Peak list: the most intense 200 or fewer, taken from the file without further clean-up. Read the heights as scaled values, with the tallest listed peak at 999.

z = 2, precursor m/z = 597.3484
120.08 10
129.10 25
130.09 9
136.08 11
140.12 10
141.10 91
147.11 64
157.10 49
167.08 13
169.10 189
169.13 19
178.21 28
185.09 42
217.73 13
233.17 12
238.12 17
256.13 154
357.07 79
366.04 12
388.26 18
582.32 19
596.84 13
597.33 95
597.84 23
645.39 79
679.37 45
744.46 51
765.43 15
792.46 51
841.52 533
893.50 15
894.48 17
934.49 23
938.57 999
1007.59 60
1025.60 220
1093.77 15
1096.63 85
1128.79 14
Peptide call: PASPPVGSLGAIK
Confidence: almost certain
Mods: none | Molecular formula: C54H92N14O16 | Theoretical neutral mass: 1192.6816 Da | Error: +0.6 ppm | Share of listed intensity explained: 83% | Backbone bonds with an ion: 8 of 12 | Source protein: Epsin-1 (LOC113492238, A0A7E5VAW3) | Residues: 407-419 | Protein's organism: Trichoplusia ni | Order not shown by the fragments: G7-L9, G10-I12
Peak assignments:
y1-H2O 129.10
y1-NH3 130.09
a2 141.10
y1 147.11
internal VG 157.10
internal SP-H2O 167.08
b2 169.10
internal SP 185.09
b3-H2O 238.12
b3 256.13
y4 388.26
y7 645.39
y8 744.46
y9 841.52
y10 938.57
y11-H2O 1007.59
y11 1025.60
y12 1096.63

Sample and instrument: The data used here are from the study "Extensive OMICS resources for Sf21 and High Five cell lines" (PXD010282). Organisms in this study: Spodoptera frugiperda and Trichoplusia ni. Protein cleavage by trypsin. Note that fragments of known charge are reported as if singly charged.